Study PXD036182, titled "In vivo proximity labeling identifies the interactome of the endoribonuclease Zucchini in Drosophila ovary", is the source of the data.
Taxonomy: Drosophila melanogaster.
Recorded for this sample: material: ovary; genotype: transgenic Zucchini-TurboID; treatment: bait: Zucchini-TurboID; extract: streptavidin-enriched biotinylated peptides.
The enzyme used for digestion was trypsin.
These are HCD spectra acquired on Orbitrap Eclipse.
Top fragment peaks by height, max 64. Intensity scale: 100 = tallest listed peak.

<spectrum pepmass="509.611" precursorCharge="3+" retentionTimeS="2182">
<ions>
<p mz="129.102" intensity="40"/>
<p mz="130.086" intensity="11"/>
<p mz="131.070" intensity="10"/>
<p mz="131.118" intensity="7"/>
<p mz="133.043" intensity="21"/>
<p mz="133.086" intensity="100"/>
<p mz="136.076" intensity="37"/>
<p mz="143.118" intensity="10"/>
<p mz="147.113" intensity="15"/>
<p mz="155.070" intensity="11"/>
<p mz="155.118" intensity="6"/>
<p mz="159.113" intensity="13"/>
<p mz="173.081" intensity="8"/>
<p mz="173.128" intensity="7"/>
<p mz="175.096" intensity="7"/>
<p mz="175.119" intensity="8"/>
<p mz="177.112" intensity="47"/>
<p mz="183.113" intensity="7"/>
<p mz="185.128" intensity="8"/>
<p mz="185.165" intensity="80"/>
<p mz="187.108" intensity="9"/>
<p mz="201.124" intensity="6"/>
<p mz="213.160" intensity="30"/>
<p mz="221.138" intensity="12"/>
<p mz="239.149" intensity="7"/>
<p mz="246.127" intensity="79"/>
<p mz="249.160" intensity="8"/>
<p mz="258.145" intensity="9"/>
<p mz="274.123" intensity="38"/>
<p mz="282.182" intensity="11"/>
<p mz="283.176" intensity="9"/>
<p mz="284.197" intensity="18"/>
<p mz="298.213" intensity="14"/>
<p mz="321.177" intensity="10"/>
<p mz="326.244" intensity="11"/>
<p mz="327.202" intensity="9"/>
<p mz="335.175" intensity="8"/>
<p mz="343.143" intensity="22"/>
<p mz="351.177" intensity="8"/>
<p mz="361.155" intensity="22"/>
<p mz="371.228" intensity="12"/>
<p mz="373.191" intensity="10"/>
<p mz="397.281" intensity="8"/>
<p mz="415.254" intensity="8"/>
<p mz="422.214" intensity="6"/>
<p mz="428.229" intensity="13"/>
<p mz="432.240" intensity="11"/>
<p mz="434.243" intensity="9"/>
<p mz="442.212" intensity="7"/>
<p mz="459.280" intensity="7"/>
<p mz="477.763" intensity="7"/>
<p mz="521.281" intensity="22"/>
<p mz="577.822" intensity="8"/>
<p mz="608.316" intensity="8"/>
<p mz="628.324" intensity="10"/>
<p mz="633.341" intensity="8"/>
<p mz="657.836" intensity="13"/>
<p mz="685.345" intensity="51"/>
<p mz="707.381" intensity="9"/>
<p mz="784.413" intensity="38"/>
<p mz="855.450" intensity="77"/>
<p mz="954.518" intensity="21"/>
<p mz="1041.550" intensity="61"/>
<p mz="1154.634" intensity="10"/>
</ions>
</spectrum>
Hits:
  VLC[Carbamidomethyl]LSVAVGH[Carbamidomethyl]VGMK (0.90)
Bond coverage: 11 of 13
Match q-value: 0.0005
Source protein: Large ribosomal subunit protein uL1 (RpL10Ab, Q9VTP4)
Position in protein: 162-175
Taxon: Drosophila melanogaster
Neutral mass: 1525.811 Da
Residues whose order the peaks leave open: V1-L2, G12-M13
Peak annotations: y(1)-H2O+ (129.102); y(1)-NH3+ (130.086); imm C(cam) (133.043); y(1)+ (147.113); internal SV-CO (159.113); internal LS-CO (173.128); internal LS-H2O (183.113); a(2)+ (185.165); internal SV (187.108); internal LS (201.124); b(2)+ (213.160); internal LC[Carbamidomethyl]-CO (246.127); internal SVA (258.145); internal LC[Carbamidomethyl] (274.123); internal VAVG (327.202); y(3)+ (335.175); internal C[Carbamidomethyl]LS-H2O (343.143); internal VGH[Carbamidomethyl] (351.177); internal C[Carbamidomethyl]LS (361.155); internal LSVA (371.228); b(3)+ (373.191); internal AVGH[Carbamidomethyl] (422.214); y(8)++ (428.229); y(4)+ (434.243); y(9)++ (477.763); y(10)++ (521.281); y(11)++ (577.822); y(5)+ (628.324); y(12)++ (657.836); y(6)+ (685.345); y(7)+ (784.413); y(8)+ (855.450); y(9)+ (954.518); y(10)+ (1041.550); y(11)+ (1154.634)